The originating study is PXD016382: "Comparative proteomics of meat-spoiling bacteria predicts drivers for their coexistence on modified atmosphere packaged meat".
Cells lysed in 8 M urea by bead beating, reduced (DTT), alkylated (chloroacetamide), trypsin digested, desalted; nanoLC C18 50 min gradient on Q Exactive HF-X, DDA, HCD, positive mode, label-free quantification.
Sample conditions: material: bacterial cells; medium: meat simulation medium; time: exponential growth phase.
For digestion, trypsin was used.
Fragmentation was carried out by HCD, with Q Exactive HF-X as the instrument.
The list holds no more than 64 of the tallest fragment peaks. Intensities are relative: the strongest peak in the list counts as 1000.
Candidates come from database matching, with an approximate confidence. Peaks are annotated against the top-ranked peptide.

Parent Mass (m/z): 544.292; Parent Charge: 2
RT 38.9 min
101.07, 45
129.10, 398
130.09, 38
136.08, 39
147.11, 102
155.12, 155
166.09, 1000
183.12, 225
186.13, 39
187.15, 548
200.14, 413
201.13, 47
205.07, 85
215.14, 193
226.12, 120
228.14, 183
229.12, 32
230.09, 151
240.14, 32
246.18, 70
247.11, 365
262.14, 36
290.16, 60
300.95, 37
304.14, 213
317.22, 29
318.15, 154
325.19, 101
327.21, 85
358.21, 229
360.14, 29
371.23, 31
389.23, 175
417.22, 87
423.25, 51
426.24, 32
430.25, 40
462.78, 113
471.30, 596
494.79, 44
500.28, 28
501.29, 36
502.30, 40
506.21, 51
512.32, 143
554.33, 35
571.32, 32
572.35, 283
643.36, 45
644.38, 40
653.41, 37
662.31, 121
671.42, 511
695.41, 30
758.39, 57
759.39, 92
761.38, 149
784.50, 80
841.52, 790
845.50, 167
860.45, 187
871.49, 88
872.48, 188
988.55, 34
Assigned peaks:
129.10	y1-18
130.09	y1-17
147.11	y1
200.14	a2
228.14	b2
262.14	y2
327.21	b3
506.21	y4
662.31	y6
761.38	y7
860.45	y8
Top hit: NIVVGVDES(fo)K
Confidence in the match: 40%